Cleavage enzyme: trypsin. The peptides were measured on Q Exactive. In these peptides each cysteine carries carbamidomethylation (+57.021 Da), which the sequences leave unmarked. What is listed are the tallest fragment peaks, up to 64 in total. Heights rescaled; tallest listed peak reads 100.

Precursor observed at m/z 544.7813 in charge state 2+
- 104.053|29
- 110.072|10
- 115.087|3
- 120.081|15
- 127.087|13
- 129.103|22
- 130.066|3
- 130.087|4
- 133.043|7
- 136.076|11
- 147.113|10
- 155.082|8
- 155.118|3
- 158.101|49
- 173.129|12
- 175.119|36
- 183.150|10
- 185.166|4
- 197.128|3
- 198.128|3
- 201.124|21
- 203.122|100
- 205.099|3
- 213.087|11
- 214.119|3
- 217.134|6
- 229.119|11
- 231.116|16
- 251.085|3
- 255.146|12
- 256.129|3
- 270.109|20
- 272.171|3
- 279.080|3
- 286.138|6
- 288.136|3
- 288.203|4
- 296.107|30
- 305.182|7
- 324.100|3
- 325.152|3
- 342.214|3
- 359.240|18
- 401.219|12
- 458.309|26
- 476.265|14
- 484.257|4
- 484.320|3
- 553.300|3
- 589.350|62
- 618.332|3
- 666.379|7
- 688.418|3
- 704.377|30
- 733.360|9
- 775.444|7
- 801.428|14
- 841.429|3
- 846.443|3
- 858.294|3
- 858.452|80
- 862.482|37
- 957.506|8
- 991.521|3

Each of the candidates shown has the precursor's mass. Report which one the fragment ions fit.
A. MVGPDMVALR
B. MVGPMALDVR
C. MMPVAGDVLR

Candidate A. Series b and y, matched ions: 11 for A, 8 for B and 3 for C.

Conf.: 99%
Ion assignments:
  175.12 y1
  288.20 y2
  359.24 y3
  458.31 y4
  589.35 y5
  704.38 y6
  801.43 y7
  401.22 y7 2+
  858.45 y8
  231.12 b2
  288.14 b3
  342.21 y3-NH3
  841.43 y8-NH3
  203.12 a2
  127.09 internal GP-CO
  155.08 internal GP
  213.09 internal PD
  270.11 internal GPD
  104.05 M immonium